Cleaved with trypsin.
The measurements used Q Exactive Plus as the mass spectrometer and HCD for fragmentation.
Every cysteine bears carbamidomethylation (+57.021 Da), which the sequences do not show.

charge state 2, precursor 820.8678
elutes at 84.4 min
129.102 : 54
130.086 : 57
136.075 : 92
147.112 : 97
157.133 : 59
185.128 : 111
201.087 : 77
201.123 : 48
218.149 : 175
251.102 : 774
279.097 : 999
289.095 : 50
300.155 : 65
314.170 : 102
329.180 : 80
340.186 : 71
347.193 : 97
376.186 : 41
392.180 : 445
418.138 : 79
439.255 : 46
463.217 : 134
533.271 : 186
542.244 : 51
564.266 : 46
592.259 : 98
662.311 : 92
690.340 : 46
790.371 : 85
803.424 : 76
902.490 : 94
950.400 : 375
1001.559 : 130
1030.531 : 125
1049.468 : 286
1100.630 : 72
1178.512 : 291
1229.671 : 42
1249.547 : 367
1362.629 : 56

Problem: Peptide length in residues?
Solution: The peptide is 13 residues long.

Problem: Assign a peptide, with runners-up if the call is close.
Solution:
#1 DYLAEVCQEWEAK | very high

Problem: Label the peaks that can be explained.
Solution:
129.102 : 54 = y1-H2O
130.086 : 57 = y1-NH3
136.075 : 92 = imm. Y
147.112 : 97 = y1
157.133 : 59 = LA-CO internal
185.128 : 111 = LA internal
201.087 : 77 = AE internal
201.123 : 48 = y2-NH3
218.149 : 175 = y2
251.102 : 774 = a2
279.097 : 999 = b2
289.095 : 50 = CQ internal
300.155 : 65 = AEV internal
314.170 : 102 = LAE internal
329.180 : 80 = y3-H2O
340.186 : 71 = unknown
347.193 : 97 = y3
376.186 : 41 = unknown
392.180 : 445 = b3
418.138 : 79 = CQE internal
439.255 : 46 = unknown
463.217 : 134 = b4
533.271 : 186 = y4
542.244 : 51 = unknown
564.266 : 46 = a5
592.259 : 98 = b5
662.311 : 92 = y5
690.340 : 46 = unknown
790.371 : 85 = y6
803.424 : 76 = unknown
902.490 : 94 = unknown
950.400 : 375 = y7
1001.559 : 130 = unknown
1030.531 : 125 = unknown
1049.468 : 286 = y8
1100.630 : 72 = unknown
1178.512 : 291 = y9
1229.671 : 42 = unknown
1249.547 : 367 = y10
1362.629 : 56 = y11
Probable second peptide in the scan: DSPLEVVVINDTGGVK (2+), giving 542.244: b5, 690.340: y7, 803.424: y8, 902.490: y9, 1001.559: y10, 1100.630: y11, 1229.671: y12